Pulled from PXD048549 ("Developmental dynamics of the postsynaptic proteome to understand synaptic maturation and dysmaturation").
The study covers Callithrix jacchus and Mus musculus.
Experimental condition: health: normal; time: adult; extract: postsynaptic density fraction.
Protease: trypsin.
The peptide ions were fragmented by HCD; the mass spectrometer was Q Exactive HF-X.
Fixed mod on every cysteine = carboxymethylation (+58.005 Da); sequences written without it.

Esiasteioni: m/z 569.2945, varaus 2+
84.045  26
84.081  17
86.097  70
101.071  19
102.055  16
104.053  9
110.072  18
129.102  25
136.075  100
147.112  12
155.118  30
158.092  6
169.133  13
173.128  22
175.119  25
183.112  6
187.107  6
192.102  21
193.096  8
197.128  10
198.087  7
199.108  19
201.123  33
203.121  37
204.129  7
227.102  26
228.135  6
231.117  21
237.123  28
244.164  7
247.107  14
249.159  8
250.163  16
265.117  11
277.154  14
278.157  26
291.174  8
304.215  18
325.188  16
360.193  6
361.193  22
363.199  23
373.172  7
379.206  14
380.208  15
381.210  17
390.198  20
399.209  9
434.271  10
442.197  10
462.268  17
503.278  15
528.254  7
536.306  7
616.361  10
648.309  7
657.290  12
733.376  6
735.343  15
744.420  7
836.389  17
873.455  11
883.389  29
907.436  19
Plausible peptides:
1. YTEQIINEK (confident, 99%)
Monoisotopic mass: 1136.5714 Da; Precursor error: +2.7 ppm; Bonds covered: 6 of 8; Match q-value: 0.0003; Stretches of unproven order: Y1-T2, N7-E8
Identified fragments:
147.112	y1 +K
390.198	y3 +NE
503.278	y4 +I
616.361	y5 +I
744.420	y6 +Q
873.455	y7 +E
265.117	b2 +YT
129.102	y1-H2O
373.172	y3-NH3
247.107	b2-H2O
237.123	a2
84.045	E-H2O immonium
84.081	K-NH3 immonium
86.097	L/I immonium
101.071	Q immonium
102.055	E immonium
136.075	Y immonium